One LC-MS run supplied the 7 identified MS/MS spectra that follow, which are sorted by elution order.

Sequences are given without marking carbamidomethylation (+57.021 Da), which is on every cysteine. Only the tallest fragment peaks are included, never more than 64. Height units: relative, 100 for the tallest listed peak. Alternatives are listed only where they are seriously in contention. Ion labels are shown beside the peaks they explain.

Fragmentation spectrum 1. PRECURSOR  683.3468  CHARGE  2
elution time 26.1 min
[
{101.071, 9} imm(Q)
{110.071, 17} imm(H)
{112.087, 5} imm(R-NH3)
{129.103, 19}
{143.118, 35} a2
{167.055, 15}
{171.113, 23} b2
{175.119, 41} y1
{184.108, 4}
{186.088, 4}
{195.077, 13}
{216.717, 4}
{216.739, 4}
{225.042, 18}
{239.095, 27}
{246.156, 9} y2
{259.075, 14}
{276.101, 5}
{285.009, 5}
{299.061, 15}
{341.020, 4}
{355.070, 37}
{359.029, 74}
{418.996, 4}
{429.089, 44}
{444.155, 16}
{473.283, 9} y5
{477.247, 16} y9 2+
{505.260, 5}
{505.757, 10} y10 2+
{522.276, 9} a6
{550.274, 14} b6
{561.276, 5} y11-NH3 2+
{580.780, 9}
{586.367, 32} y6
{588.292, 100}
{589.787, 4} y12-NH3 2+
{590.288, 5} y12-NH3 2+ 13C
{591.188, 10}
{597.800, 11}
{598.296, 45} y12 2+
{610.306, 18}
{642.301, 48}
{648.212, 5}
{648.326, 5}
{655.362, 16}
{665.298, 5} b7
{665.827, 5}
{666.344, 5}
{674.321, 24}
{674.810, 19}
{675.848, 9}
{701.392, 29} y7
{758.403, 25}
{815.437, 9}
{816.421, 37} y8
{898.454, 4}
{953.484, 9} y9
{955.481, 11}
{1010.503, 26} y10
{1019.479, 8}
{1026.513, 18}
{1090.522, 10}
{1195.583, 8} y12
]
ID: AVGQGHN[+0.9840]DLGGLAR
Posterior probability: 0.99
Calculated mass: 1364.6797 Da | Matched intensity: 36% | Bonds covered: 9 of 13 | Source protein: Tellurium resistance protein (FRAAL0606, Q0RT23)

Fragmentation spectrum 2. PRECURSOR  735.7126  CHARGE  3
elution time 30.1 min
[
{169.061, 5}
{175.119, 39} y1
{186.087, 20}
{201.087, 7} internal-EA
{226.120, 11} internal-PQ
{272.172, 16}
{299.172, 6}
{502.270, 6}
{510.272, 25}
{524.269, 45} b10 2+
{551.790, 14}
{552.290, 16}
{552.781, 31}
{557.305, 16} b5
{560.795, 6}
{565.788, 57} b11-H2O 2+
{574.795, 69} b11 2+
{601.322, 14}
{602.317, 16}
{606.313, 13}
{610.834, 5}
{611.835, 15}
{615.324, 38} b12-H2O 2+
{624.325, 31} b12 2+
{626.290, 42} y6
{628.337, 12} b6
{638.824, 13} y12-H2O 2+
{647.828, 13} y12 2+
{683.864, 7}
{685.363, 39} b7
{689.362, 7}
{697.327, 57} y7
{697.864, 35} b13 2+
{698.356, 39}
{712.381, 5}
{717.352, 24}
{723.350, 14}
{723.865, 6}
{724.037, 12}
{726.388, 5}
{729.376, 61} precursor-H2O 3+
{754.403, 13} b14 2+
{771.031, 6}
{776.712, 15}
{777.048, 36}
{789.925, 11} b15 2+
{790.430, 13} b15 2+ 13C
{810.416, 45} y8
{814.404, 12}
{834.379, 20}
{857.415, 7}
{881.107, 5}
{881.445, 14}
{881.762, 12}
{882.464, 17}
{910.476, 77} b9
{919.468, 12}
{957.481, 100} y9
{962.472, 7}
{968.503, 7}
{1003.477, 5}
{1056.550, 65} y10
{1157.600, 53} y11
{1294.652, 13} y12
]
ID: RAVTEAGPQHTVFLAGSGSYR at M+1
Posterior probability: 0.99
Calculated mass: 2203.1134 Da | Matched intensity: 66% | Bonds covered: 11 of 20 | Source protein: Glycosyltransferase RgtA/B/C/D-like domain-containing protein (FRAAL2848, Q0RLW1)

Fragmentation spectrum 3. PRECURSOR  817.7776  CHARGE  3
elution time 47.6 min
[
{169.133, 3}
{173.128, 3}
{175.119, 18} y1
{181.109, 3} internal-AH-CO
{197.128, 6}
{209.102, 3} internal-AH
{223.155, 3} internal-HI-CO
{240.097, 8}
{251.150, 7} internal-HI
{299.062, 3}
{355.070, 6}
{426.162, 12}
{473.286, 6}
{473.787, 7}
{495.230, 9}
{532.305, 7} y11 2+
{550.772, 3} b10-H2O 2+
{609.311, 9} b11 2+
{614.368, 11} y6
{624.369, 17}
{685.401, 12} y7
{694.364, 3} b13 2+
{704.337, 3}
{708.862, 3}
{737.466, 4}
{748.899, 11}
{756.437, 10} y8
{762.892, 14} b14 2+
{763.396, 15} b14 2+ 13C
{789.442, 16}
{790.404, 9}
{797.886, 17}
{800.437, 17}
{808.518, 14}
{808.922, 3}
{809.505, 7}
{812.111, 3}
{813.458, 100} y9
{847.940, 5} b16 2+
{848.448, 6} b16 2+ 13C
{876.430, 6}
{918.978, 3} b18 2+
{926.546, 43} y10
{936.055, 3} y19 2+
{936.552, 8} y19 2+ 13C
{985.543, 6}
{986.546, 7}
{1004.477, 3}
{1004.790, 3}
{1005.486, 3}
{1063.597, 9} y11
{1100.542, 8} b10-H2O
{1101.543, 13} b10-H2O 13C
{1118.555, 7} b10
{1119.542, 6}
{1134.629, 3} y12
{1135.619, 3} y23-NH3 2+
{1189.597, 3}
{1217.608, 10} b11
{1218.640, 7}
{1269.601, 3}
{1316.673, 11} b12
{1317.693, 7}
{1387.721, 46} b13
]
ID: YATEDPRVSVVVAHIGAAGTPLAR at M+1
Posterior probability: 0.90
Calculated mass: 2449.3078 Da | Matched intensity: 62% | Bonds covered: 11 of 23 | Source protein: Endopeptidase IV (Protease IV, signal peptide peptidase) (sppA, Q0RCG7)

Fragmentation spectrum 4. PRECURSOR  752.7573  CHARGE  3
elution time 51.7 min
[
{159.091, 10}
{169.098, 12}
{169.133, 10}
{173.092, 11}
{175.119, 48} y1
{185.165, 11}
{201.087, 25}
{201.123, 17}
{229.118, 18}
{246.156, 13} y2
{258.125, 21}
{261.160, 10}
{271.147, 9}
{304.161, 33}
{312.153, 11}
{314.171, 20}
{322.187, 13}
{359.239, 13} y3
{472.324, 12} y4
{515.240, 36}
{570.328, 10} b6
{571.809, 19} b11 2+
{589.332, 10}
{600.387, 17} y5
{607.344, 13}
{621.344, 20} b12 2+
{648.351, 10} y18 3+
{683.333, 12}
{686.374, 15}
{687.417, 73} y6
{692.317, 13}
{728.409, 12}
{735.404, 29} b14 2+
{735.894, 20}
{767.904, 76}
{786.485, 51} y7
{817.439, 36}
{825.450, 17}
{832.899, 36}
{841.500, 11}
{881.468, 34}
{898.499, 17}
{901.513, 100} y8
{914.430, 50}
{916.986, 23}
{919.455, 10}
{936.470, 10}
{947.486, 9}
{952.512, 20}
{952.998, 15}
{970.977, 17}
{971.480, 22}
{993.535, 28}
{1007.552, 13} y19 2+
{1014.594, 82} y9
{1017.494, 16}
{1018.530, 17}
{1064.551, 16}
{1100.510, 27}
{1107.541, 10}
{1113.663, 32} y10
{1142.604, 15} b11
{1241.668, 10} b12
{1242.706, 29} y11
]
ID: KLAGEAKESVEVLDVSQLLAR at M+1
Posterior probability: 0.99
Calculated mass: 2254.2533 Da | Matched intensity: 40% | Bonds covered: 14 of 20 | Source protein: 4Fe-4S ferredoxin-type domain-containing protein (FRAAL6636, Q0RBC7)

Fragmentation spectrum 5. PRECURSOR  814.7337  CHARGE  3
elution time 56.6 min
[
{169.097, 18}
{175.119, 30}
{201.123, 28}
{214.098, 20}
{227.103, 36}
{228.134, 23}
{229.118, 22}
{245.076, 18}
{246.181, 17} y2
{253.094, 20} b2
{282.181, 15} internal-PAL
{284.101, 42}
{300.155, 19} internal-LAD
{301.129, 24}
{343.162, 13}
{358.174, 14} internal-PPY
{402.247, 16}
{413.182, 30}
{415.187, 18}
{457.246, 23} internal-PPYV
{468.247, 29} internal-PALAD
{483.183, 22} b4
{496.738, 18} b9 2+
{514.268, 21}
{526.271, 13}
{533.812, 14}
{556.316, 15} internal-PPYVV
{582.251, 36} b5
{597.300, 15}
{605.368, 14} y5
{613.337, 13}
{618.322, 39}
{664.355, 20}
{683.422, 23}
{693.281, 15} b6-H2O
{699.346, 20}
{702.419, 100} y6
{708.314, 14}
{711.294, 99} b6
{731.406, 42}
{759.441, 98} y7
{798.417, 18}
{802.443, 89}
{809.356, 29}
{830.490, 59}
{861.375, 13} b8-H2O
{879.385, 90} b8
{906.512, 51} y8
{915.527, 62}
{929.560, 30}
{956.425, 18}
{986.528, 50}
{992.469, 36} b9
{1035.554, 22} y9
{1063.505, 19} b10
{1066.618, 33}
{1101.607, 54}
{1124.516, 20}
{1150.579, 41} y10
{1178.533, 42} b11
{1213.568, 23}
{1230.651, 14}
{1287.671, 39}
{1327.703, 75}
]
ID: DHTEVEPALADLDEFGPPYVVK at M+1
Posterior probability: 0.99
Calculated mass: 2440.1798 Da | Matched intensity: 42% | Bonds covered: 15 of 21 | Source protein: Phosphoribosylamine--glycine ligase (purD, Q0RBA0)

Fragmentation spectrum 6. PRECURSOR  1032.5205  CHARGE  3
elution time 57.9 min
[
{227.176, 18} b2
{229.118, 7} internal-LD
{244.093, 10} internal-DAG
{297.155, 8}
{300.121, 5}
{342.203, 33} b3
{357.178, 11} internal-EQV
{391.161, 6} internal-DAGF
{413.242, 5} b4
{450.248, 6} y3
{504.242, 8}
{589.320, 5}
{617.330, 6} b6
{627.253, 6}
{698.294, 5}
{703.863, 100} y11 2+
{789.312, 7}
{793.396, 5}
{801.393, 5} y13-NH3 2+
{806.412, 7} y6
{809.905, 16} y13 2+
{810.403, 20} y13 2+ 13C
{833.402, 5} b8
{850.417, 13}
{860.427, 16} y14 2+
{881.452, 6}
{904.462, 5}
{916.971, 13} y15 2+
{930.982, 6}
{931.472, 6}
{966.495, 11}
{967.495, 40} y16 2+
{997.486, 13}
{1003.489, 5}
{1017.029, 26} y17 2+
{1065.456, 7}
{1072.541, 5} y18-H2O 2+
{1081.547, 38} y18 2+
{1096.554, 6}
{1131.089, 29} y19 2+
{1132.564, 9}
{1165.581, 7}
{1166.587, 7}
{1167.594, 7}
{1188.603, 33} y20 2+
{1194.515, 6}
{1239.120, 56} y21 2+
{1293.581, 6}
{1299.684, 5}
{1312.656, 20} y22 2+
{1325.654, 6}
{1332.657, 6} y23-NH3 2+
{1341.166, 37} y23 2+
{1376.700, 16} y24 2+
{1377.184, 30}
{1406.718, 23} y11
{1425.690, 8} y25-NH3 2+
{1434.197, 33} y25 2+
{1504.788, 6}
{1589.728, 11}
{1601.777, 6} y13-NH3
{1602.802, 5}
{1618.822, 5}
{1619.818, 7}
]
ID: LLDAGFTDVEVTLTPDPARFEQVEQFR at M+2
Posterior probability: 0.99
Calculated mass: 3092.5455 Da | Matched intensity: 73% | Bonds covered: 16 of 26 | Source protein: Trans-aconitate 2-methyltransferase (FRAAL3382, Q0RKD2)

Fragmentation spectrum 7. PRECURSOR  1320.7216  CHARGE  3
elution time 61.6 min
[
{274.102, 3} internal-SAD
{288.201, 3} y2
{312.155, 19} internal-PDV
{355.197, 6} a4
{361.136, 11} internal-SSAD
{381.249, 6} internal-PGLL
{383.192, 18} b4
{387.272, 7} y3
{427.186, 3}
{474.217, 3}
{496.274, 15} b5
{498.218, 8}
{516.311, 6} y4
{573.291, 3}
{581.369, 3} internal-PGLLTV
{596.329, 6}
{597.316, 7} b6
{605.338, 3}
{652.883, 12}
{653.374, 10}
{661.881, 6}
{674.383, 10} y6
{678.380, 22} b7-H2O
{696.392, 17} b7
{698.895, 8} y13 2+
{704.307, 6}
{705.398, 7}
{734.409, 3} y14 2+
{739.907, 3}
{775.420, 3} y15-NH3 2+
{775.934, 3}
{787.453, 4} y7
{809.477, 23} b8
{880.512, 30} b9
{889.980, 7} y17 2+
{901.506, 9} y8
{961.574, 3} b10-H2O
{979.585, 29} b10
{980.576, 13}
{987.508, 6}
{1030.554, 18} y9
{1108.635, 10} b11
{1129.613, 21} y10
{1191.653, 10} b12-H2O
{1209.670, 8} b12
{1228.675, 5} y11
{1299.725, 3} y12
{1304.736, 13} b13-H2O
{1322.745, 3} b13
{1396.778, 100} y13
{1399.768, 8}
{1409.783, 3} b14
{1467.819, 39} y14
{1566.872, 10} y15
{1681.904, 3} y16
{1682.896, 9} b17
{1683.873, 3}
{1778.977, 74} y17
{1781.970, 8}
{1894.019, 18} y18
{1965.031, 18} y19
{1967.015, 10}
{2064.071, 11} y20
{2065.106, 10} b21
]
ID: DPGLLTVLAVETLSSADLVVADPDVAPAVVENLSAEVLR at M+2
Posterior probability: 0.98
Calculated mass: 3957.1198 Da | Matched intensity: 84% | Bonds covered: 30 of 38 | Source protein: Uroporphyrin-III C-methyltransferase (hemD, Q0RS15)

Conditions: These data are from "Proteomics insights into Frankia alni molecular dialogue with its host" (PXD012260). The sample derives from Frankia alni ACN14a. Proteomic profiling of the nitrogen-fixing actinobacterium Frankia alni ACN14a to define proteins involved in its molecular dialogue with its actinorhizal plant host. Sample conditions: strain: ACN14a. For digestion, trypsin was used. Acquired on Q Exactive.